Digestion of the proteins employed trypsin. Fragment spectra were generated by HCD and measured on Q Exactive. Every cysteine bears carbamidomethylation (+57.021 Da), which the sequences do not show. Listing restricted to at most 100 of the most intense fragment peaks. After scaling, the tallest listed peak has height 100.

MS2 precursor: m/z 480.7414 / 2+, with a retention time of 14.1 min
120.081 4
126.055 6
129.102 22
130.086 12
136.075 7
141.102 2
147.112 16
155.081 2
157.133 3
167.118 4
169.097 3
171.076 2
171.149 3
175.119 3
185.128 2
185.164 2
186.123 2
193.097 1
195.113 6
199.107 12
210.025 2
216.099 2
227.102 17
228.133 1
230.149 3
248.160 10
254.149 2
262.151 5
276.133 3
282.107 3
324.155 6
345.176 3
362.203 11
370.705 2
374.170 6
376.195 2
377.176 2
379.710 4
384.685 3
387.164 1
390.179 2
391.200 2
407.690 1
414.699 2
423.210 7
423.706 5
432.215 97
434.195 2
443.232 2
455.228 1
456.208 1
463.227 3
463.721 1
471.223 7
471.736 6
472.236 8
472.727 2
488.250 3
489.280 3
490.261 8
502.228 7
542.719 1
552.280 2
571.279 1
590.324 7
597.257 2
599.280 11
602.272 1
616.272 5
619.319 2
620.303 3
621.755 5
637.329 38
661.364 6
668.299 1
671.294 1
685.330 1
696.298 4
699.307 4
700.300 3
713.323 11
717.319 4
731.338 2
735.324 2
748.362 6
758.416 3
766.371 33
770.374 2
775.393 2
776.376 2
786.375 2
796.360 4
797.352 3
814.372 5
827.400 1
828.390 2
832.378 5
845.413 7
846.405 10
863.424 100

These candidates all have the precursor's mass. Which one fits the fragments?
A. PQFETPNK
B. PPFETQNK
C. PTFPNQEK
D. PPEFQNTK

Answer: D, PPEFQNTK.

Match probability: 0.99
Assigned peaks:
y1: 147.11
y2: 248.16
y3: 362.20
y4: 490.26
y5: 637.33
y6: 766.37
y7: 863.42
y7^2+: 432.22
b2: 195.11
b3: 324.16
b4: 471.22
b5: 599.28
b6: 713.32
b7: 814.37
y1-H2O: 129.10
y1-NH3: 130.09
y2-H2O: 230.15
y3-NH3: 345.18
y5-H2O: 619.32
y5-NH3: 620.30
y6-H2O: 748.36
y7-H2O: 845.41
y7-NH3: 846.41
y7-H2O^2+: 423.21
y7-NH3^2+: 423.71
b6-NH3: 696.30
b7-H2O: 796.36
b7-NH3: 797.35
a2: 167.12
a6: 685.33
a7: 786.38
prec-H2O^2+: 471.74
int(PE-CO): 199.11
int(NT): 216.10
int(PE): 227.10
int(FQ): 276.13
int(PEF): 374.17
int(FQN): 390.18
int(PEFQ): 502.23
int(PEFQN): 616.27
int(PEFQNT): 717.32
immonium F: 120.08